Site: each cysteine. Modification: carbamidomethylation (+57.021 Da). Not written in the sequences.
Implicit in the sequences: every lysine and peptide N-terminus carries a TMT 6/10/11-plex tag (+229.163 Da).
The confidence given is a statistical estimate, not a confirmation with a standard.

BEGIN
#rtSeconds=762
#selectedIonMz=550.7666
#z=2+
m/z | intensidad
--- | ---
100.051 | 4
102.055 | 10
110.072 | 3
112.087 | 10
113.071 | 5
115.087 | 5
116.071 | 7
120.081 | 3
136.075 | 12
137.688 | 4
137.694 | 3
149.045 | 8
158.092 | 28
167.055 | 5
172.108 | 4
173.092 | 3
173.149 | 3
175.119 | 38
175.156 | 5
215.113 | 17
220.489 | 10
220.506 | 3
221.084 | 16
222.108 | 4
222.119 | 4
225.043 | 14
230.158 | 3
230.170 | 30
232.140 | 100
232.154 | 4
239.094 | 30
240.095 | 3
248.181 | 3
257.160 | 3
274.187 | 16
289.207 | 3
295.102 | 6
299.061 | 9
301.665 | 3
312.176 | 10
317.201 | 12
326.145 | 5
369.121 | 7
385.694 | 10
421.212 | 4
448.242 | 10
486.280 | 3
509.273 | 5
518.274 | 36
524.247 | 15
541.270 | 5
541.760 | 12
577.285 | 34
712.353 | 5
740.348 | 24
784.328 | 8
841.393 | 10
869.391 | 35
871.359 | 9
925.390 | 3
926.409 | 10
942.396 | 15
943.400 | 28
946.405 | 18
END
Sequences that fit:
  SMEYEGR, confident, 98%
Modified residues: only the fixed ones; Calculated mass: 1099.5171 Da; Precursor error: +1.4 ppm; From protein: ABC transporter substrate-binding protein (DQK91_02325, A0A6P1ZQC5); Species: Oceanidesulfovibrio marinus; Observed mass: 1099.519 Da; Peptide ends: one end was not made by the enzyme; Stretches of unproven order: none
Interpreted peaks:
imm E	102.055
imm R-NH3	112.087
imm Y	136.075
y1-NH3	158.092
y1	175.119
y2-NH3	215.113
tag ion	230.170
y2	232.140
a1	289.207
b1	317.201
b2	448.242
y4	524.247
precursor-H2O++	541.760
b3	577.285
a4	712.353
b4	740.348
y6	784.328
a5	841.393
b5	869.391
b6	926.409

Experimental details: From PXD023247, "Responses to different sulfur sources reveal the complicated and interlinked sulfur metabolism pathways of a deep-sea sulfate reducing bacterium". Material from Oceanidesulfovibrio marinus was analysed. Conditions of this sample: run type: fraction series; strain: CS1; material: cells. Digestion was done with trypsin. Precursors were fragmented using HCD; instrument: Q Exactive Plus.